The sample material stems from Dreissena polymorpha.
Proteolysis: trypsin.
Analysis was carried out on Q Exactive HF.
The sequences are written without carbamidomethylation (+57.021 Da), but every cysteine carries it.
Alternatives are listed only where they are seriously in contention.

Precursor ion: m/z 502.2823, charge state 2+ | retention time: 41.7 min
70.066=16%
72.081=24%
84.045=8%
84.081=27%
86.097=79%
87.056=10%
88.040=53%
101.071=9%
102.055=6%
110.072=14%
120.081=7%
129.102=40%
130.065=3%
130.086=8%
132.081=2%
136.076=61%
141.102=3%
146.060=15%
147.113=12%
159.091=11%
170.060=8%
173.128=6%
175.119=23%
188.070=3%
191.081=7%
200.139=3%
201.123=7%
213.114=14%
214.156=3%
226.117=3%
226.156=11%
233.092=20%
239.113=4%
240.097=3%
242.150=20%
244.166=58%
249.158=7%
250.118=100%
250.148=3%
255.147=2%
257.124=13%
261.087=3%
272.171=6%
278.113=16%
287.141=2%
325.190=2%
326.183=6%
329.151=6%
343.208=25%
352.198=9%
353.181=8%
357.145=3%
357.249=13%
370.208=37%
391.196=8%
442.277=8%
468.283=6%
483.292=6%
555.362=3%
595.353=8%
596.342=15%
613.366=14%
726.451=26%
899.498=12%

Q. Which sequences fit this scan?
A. NYIQQLPK 0.99

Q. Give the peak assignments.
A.
250.118,a2
86.097,L/I immonium
136.076,Y immonium
244.166,y2
129.102,y1-H2O
370.208,internal IQQ
84.081,K-NH3 immonium
726.451,y6
242.150,internal IQ
278.113,b2
70.066,P immonium
596.342,y5-NH3
613.366,y5
257.124,internal QQ
357.249,y3
147.113,y1
226.156,y2-H2O
87.056,a1
101.071,Q immonium
130.086,y1-NH3
84.045,Q-NH3 immonium
391.196,b3
468.283,y4-NH3
483.292,internal IQQL
214.156,internal IQ-CO
261.087,b2-NH3

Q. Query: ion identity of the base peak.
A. m/z 250.118 represents a2, namely the first 2 residues (NY), charge 1+, minus CO.